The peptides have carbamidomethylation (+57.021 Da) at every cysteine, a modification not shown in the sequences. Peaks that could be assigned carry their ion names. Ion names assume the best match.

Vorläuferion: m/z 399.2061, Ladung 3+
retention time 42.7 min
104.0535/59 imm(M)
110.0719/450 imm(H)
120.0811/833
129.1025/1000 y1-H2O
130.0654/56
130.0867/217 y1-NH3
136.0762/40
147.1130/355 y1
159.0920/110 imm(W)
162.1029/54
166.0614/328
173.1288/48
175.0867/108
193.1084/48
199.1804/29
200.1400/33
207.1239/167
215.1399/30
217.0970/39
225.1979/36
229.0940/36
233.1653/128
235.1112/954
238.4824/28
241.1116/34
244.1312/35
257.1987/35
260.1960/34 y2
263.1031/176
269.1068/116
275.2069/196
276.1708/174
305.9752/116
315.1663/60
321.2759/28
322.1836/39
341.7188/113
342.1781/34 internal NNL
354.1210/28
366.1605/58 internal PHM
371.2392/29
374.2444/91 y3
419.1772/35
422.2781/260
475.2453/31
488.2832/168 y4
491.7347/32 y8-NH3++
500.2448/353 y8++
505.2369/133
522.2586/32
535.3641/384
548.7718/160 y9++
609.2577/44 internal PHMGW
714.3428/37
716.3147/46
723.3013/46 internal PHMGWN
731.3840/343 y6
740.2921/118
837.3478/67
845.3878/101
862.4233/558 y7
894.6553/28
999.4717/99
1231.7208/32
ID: VPHMGWNNLK
Confidence: 99%
Competing matches: none in contention
Precursor mass error: -0.3 ppm; Explained intensity: 42%; Bond coverage: 8 of 9; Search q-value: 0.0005; Protein match: Imidazole glycerol phosphate synthase subunit HisH (hisH, Q18C72); Protein positions: 114-123; Species: Clostridioides difficile; Order taken from the database: G5-W6

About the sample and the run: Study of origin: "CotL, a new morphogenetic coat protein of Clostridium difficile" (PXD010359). The sample derives from Clostridioides difficile 630. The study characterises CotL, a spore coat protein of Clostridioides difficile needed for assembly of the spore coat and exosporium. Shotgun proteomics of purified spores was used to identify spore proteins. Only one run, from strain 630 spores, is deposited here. Sample conditions: strain: 630; material: spores; extract: total spore proteins, urea 8 M. Proteins were subjected to digestion with trypsin. The mass spectrometer used was Q Exactive HF, with HCD as the fragmentation method.